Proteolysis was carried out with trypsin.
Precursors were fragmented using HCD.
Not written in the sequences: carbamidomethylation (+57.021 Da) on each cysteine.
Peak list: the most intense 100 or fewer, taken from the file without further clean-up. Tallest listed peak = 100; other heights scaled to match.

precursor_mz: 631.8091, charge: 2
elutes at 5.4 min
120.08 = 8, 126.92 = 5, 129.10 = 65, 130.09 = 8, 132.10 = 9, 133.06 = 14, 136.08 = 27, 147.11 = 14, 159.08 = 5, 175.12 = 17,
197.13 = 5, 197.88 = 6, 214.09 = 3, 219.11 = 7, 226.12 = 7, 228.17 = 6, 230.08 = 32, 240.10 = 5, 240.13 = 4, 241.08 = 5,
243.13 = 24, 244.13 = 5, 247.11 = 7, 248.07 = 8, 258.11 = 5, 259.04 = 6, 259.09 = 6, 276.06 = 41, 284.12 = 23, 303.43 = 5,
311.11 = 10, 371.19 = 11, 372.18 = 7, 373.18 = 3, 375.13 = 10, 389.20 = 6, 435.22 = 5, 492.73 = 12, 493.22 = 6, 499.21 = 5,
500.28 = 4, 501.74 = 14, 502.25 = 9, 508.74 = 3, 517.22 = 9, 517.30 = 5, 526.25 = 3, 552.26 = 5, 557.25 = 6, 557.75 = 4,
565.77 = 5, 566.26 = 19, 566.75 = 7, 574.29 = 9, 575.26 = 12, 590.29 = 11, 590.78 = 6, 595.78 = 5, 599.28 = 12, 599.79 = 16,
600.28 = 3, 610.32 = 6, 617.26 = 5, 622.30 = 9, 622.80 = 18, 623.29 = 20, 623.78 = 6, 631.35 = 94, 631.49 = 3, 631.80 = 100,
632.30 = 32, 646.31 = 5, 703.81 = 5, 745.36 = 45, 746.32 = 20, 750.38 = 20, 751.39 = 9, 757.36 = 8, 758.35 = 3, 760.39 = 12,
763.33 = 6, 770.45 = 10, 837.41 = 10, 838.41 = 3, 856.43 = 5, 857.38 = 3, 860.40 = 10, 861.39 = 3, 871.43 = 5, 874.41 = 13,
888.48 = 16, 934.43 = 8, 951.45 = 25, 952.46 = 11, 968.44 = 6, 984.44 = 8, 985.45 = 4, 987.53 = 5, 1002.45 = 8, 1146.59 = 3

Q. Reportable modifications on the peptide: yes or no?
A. No modifications to list.

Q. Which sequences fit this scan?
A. DCVKNEKQEL - 99%

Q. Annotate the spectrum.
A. 132.10 y1, 243.13 y2-H2O, 248.07 a2, 276.06 b2, 371.19 y3-H2O, 372.18 y3-NH3, 373.18 y3-NH3 isotope, 375.13 b3, 389.20 y3, 492.73 b8-H2O 2+, 493.22 b8-NH3 2+, 500.28 y4-NH3, 501.74 b8 2+, 502.25 int(CVKN), 517.30 y4, 557.25 b9-H2O 2+, 557.75 b9-H2O 2+ isotope, 565.77 y9-NH3 2+, 566.26 b9 2+, 566.75 b9 2+ isotope, 574.29 y9 2+, 617.26 b5, 622.80 p-H2O 2+, 623.29 p-NH3 2+, 631.80 p 2+, 632.30 p 2+ isotope, 746.32 b6, 760.39 y6, 857.38 b7-NH3, 874.41 b7, 888.48 y7, 984.44 b8-H2O, 985.45 b8-H2O isotope, 987.53 y8, 1002.45 b8